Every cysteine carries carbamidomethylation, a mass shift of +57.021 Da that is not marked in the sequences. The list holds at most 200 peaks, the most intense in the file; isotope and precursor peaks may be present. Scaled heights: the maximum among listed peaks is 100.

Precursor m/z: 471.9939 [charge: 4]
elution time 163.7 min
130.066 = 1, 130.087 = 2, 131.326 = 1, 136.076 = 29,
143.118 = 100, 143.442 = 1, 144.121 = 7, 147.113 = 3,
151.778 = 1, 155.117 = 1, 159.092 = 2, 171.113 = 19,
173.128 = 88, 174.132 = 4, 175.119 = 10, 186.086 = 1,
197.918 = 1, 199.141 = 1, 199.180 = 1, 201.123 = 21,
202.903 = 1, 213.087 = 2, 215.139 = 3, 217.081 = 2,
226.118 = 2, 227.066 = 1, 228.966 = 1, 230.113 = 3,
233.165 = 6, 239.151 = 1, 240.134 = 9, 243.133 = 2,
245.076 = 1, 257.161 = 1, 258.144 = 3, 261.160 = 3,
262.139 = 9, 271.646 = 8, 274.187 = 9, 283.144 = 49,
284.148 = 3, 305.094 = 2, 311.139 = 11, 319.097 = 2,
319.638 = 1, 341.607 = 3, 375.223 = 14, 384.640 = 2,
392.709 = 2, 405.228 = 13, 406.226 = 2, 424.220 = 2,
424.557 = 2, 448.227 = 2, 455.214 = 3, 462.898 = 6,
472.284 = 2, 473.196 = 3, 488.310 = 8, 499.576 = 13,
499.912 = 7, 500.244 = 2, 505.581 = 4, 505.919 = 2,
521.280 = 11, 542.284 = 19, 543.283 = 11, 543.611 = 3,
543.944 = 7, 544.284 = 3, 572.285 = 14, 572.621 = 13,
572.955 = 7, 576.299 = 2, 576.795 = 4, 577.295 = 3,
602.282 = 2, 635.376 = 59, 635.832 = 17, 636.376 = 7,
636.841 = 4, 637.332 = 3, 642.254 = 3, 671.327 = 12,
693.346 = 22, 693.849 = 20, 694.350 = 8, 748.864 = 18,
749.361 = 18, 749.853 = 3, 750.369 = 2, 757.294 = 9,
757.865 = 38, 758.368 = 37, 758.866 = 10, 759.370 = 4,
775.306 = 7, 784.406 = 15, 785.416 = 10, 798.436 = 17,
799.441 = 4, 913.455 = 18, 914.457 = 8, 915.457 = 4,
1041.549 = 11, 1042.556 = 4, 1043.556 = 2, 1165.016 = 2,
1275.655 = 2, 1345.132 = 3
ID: GISLEDTQKELEHMVR
Estimated probability: 99%
Modifications: none; Calculated monoisotopic mass: 1883.9411 Da; Mass error: +2.9 ppm; Share of listed intensity explained: 67%; Bond coverage: 13 of 15
Labelled peaks:
143.118 → a2
144.121 → a2 M+1
171.113 → b2
173.128 → internal IS-28
174.132 → internal IS-28 M+1
175.119 → y1
201.123 → internal IS
215.139 → internal LE-28
217.081 → internal DT
227.066 → internal ED-18
230.113 → internal TQ
240.134 → b3-18
243.133 → internal LE
245.076 → internal ED
257.161 → y2-17
258.144 → b3
262.139 → y6^3
271.646 → y4^2
274.187 → y2
392.709 → y6^2
405.228 → y3
424.220 → y10^3
424.557 → y10^3 M+1
448.227 → y7-18^2
505.581 → y12^3
505.919 → y12^3 M+1
521.280 → y8^2
542.284 → y4
543.283 → y4 M+1
544.284 → y4 M+2
572.285 → y14^3
572.621 → y14^3 M+1
572.955 → y14^3 M+2
576.299 → y9-18^2
576.795 → y9-17^2
577.295 → y9-17^2 M+1
635.832 → y10^2
671.327 → y5
693.346 → y11^2
693.849 → y11^2 M+1
694.350 → y11^2 M+2
748.864 → y12-18^2
749.361 → y12-17^2
757.865 → y12^2
758.368 → y12^2 M+1
758.866 → y12^2 M+2
759.370 → y12^2 M+3
784.406 → y6
785.416 → y6 M+1
913.455 → y7
914.457 → y7 M+1
915.457 → y7 M+2
1041.549 → y8
1042.556 → y8 M+1
1043.556 → y8 M+2

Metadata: The biological material was derived from Homo sapiens. Experimental condition: material: peripheral blood mononuclear cell nuclear extract; treatment: none (nuclear proteome); extract: nuclear extract, FASP digest; method: label-free, SAX fractionation; fraction: SAX pH 5. Fragmentation was carried out by HCD.